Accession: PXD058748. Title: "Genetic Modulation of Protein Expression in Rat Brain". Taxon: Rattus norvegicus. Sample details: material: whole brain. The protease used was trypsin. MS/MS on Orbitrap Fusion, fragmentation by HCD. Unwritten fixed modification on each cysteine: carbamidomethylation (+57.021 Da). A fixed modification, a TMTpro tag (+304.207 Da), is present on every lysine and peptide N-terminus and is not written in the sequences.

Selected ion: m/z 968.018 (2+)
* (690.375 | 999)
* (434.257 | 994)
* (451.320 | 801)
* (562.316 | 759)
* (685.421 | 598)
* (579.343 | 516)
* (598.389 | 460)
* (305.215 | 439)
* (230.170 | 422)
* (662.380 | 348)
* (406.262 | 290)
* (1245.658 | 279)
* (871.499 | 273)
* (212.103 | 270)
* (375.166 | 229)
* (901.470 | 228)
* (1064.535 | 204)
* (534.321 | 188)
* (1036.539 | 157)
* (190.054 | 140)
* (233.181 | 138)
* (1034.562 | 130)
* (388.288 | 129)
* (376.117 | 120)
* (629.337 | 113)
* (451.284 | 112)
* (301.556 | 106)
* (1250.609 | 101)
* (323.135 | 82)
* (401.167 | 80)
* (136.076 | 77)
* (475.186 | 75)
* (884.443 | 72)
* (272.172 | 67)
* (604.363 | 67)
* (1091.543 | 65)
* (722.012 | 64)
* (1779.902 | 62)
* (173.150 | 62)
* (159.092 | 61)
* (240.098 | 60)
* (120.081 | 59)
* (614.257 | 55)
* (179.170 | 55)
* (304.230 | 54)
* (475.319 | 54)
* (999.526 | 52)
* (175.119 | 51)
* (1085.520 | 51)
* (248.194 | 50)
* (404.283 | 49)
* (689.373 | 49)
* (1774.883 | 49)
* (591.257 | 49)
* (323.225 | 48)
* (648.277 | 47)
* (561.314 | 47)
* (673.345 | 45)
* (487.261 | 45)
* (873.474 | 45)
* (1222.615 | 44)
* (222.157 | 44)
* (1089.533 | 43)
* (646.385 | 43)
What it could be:
1. EQQPNYWSFK (confident)
Mods: only the fixed ones
Molecular formula: C78[13C]14H133N17[15N]4O24
Calculated monoisotopic mass: 1934.0183 Da
Share of listed intensity explained: 71%
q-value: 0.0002
Precursor neutral mass: 1934.021 Da
Residues whose order the peaks leave open: P4-N5
Annotation:
* 451.320 = y(1) +K
* 598.389 = y(2) +F
* 685.421 = y(3) +S
* 871.499 = y(4) +W
* 1034.562 = y(5) +Y
* 1245.658 = y(7) +PN
* 434.257 = b(1) +E
* 562.316 = b(2) +Q
* 690.375 = b(3) +Q
* 901.470 = b(5) +PN
* 1064.535 = b(6) +Y
* 1250.609 = b(7) +W
* 673.345 = b(3)-NH3
* 884.443 = b(5)-NH3
* 406.262 = a(1)
* 534.321 = a(2)
* 662.380 = a(3)
* 873.474 = a(5)
* 1036.539 = a(6)
* 1222.615 = a(7)
* 212.103 = int. PN
* 375.166 = int. PNY
* 648.277 = int. PNYWS
* 120.081 = imm F
* 136.076 = imm Y
* 159.092 = imm W
* 305.215 = tag ion